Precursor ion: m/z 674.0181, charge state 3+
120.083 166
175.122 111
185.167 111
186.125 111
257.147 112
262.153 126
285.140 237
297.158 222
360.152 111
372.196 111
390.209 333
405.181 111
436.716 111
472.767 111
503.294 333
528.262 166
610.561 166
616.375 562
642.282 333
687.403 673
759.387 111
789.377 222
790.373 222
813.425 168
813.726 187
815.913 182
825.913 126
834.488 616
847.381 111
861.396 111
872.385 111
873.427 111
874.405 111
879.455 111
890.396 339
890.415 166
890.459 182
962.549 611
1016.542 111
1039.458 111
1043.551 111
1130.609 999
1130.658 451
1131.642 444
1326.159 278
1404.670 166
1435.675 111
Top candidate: HFGVSNFTPAQFALLQSR
Assignment confidence: 99%
Modified residues: none; Elemental formula: C93H138N26O25; Calculated mass: 2019.0326 Da; Measured neutral mass: 2019.032 Da
Fragment ions: 120.083 is imm F | 175.122 is y1 | 262.153 is y2 | 297.158 is int(PAQ) | 372.196 is y3-H2O | 390.209 is y3 | 472.767 is y8-H2O 2+ | 503.294 is y4 | 528.262 is b5 | 616.375 is y5 | 687.403 is y6 | 759.387 is b14 2+ | 789.377 is b7 | 815.913 is b15 2+ | 834.488 is y7 | 890.415 is b8 | 962.549 is y8 | 1016.542 is y9-NH3 | 1130.609 is y10 | 1404.670 is b13

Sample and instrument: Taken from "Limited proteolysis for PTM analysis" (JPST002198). Purified protein subjected to limited proteolysis with trypsin; peptides analysed by LC-MS/MS on a TripleTOF 5600. The digesting enzyme was trypsin. The data come from TripleTOF 5600.